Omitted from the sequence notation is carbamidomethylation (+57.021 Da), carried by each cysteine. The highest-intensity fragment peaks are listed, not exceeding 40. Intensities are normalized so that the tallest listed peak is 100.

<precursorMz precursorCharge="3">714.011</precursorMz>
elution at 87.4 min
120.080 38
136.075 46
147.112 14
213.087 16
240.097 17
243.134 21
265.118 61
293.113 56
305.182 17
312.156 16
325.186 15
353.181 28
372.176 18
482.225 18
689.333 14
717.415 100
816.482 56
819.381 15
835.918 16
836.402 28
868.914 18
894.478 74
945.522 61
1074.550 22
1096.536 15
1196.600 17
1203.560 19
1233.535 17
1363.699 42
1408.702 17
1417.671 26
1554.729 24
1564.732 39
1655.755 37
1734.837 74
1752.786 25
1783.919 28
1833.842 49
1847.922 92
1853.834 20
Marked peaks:
* 147.112 = y1+
* 305.182 = y3+
* 1203.560 = y11+
* 1417.671 = y13+
* 1564.732 = y14+
* 1734.837 = y16+
* 1847.922 = y17+
* 293.113 = b2+
* 1783.919 = y17-CH4SO+
* 265.118 = a2+
* 372.176 = internal EIE
* 120.080 = imm. F
* 136.075 = imm. Y
Plausible peptides:
1) YEIGLFDVSHM(ox)GEIEVTGK - toss-up
Precursor neutral mass: 2139.011 Da

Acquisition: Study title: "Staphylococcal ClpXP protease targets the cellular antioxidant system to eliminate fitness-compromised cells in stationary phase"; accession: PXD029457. The analysed material came from Staphylococcus aureus. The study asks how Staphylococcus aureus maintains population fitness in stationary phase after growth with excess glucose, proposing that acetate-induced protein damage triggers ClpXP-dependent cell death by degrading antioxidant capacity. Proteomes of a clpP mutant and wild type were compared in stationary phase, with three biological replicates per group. Digested with trypsin. Tandem mass spectra were obtained on Orbitrap Fusion Lumos.